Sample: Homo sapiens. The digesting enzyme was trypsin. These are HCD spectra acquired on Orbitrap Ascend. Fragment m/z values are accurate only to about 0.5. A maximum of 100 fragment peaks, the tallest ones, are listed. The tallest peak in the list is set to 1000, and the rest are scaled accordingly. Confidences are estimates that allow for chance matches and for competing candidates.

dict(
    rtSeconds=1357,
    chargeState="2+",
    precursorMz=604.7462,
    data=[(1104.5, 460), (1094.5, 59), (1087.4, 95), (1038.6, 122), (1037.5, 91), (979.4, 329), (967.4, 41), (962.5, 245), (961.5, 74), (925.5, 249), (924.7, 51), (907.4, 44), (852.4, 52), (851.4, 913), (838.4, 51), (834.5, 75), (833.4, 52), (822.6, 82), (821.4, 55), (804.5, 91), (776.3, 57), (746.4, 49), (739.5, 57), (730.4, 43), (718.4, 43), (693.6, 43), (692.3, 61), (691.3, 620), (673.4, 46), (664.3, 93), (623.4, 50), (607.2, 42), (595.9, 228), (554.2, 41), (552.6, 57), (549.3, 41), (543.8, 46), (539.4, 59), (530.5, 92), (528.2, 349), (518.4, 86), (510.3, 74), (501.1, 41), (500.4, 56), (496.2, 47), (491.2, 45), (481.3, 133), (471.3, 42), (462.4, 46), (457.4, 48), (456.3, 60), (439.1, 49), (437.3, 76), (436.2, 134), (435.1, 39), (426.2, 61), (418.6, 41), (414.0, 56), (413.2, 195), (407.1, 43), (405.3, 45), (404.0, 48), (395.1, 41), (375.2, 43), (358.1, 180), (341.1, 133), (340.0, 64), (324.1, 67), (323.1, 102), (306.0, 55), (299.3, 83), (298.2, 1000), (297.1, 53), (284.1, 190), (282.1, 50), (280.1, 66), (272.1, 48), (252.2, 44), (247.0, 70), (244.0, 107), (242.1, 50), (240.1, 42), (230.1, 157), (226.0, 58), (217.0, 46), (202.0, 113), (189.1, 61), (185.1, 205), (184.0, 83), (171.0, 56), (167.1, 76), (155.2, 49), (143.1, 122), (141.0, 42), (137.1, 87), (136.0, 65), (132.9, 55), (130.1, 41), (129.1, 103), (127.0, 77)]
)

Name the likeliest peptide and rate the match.
NDQC(cam)YDDIR(+10)
Estimated confidence: 0.99
Close rivals: nothing close

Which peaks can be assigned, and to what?
185.1 y(1)
298.2 y(2)
413.2 y(3)
528.2 y(4)
691.3 y(5)
851.4 y(6)
979.4 y(7)
1094.5 y(8)
230.1 b(2)
358.1 b(3)
167.1 y(1)-H2O
510.3 y(4)-H2O
833.4 y(6)-H2O
481.3 y(7)-H2O²⁺
340.0 b(3)-H2O
341.1 b(3)-NH3
501.1 b(4)-NH3
664.3 b(5)-NH3
202.0 a(2)
595.9 prec-H2O²⁺
136.0 immonium Y
414.0 y(3) iso1
692.3 y(5) iso1
852.4 y(6) iso1

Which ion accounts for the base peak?
m/z 298.2: y(2), the last 2 residues (IR), charge 1+.

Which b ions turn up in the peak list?
b2 and b3.

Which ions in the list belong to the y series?
y1, y2, y3, y4, y5, y6, y7 and y8.

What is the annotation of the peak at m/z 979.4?
The ion y(7) gives the peak at m/z 979.4; it corresponds to the last 7 residues (QCYDDIR), charge 1+.